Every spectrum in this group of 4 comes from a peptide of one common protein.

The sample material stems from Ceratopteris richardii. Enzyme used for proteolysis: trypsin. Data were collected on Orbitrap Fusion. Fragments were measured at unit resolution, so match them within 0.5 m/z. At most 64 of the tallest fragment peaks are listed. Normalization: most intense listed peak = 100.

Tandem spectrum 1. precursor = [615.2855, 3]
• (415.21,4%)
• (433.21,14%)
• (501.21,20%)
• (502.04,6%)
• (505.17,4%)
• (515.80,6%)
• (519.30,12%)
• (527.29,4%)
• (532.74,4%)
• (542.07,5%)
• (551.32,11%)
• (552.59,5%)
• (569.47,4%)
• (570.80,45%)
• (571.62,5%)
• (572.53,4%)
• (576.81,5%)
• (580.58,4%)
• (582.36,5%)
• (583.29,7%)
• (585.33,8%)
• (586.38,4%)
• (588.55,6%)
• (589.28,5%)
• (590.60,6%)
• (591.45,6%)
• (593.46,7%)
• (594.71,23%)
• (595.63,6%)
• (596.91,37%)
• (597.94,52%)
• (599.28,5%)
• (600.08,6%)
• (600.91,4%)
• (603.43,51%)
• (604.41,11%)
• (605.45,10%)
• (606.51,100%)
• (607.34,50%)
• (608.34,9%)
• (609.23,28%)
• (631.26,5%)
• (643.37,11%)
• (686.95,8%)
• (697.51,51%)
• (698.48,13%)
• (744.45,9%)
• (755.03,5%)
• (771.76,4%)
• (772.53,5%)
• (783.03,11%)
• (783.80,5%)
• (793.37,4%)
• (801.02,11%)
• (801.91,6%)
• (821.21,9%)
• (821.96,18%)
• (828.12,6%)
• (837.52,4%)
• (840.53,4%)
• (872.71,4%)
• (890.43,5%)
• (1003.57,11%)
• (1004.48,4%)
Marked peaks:
m/z 519.30: y4+
m/z 551.32: y10++
m/z 643.37: y12++ +AL
m/z 686.95: y13++ +S
m/z 744.45: y14++ +D
m/z 801.02: y15++ +I
m/z 594.71: b12++
m/z 501.21: y4-H2O+
m/z 783.03: b15-H2O++
m/z 609.23: prec-H2O+++
m/z 502.04: y4-H2O+ iso1
Rank 1: QDIDSALSEGTAHQESR [secure]

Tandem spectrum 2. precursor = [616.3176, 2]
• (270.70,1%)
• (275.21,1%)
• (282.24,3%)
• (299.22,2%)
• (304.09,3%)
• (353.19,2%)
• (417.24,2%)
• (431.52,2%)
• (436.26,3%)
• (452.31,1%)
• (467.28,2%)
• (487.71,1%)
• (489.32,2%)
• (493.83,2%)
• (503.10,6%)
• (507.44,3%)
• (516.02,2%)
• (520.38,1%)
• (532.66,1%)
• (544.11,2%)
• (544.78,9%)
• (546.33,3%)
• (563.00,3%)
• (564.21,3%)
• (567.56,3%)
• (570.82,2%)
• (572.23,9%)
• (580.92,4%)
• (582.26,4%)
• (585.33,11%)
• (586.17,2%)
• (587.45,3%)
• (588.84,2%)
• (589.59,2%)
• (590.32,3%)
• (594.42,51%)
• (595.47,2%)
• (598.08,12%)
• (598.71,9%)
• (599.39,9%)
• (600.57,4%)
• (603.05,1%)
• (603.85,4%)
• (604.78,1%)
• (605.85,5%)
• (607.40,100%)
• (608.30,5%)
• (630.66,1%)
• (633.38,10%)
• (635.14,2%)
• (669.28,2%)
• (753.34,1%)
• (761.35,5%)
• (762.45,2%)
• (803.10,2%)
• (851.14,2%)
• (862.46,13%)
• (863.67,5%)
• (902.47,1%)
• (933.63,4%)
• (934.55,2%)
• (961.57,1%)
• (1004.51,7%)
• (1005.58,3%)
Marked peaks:
m/z 304.09: y2+ +ER
m/z 546.33: y4+ +EI
m/z 633.38: y5+ +S
m/z 761.35: y6+ +Q
m/z 862.46: y7+ +T
m/z 933.63: y8+ +A
m/z 1004.51: y9+ +A
m/z 599.39: b6+
m/z 282.24: b3-NH3+
m/z 582.26: b6-NH3+
m/z 607.40: prec-H2O++
m/z 600.57: b6+ iso1
m/z 762.45: y6+ iso1
m/z 934.55: y8+ iso1
m/z 1005.58: y9+ iso1
Rank 1: QVAATQSEIER [secure]

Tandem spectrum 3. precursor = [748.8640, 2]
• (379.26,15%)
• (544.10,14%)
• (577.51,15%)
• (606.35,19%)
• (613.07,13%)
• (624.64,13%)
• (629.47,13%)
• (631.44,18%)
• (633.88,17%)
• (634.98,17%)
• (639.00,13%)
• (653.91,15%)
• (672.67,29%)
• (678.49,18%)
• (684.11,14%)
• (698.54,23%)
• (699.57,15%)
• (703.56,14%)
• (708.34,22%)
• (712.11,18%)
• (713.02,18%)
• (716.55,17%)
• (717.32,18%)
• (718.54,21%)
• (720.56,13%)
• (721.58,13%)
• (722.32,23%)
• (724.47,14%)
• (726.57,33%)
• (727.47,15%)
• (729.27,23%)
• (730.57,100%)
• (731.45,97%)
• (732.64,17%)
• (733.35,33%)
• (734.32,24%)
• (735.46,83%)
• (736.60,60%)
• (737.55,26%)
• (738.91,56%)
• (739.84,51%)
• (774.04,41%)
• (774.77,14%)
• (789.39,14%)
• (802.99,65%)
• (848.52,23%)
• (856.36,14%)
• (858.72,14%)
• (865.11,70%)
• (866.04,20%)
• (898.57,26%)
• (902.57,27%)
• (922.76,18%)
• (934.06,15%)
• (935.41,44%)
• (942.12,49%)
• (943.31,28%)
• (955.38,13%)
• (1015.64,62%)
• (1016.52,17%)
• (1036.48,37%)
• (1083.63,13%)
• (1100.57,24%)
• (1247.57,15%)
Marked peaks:
m/z 379.26: y3+ +FGR
m/z 606.35: y5+ +NL
m/z 735.46: y6+ +E
m/z 848.52: y7+ +I
m/z 935.41: y8+ +S
m/z 1036.48: y9+ +T
m/z 633.88: y11++ +TE
m/z 717.32: y6-H2O+
m/z 544.10: b5-H2O+
m/z 1100.57: b10-H2O+
m/z 1247.57: b11-H2O+
Rank 1: ETTETSIENLFGR [secure]

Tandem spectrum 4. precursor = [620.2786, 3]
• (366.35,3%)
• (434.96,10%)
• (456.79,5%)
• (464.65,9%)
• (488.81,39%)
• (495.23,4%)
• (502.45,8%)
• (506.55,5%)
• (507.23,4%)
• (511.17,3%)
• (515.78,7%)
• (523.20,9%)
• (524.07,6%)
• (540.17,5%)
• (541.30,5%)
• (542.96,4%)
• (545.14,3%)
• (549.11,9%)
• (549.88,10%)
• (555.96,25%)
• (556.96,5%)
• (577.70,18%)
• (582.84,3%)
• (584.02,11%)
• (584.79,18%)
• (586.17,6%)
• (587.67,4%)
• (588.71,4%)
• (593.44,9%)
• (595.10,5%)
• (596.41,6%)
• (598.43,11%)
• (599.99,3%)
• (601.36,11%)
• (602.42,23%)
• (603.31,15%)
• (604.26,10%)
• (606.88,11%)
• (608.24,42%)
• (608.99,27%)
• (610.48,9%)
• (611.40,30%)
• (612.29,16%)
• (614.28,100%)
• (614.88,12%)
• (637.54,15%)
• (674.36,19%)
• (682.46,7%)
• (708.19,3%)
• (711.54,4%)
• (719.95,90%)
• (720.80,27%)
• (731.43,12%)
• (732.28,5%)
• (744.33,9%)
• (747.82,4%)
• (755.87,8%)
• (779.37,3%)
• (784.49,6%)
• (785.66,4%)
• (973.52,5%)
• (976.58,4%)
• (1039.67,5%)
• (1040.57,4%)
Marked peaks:
m/z 674.36: y6+
m/z 731.43: y7+ +G
m/z 434.96: y8++ +H
m/z 549.11: y10++ +ND
m/z 606.88: y11++ +D
m/z 719.95: y13++ +PE
m/z 523.20: y14+++ +K
m/z 593.44: b10++
m/z 755.87: b13++ +PVE
m/z 744.33: b6-H2O+
m/z 555.96: b9-H2O++
m/z 614.28: prec-H2O+++
m/z 732.28: y7+ iso1
Rank 1: EYKPEDNDHGPVESSR [secure]

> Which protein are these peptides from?
Uncharacterized protein (KP509_07G019100, A0A8T2UCG8).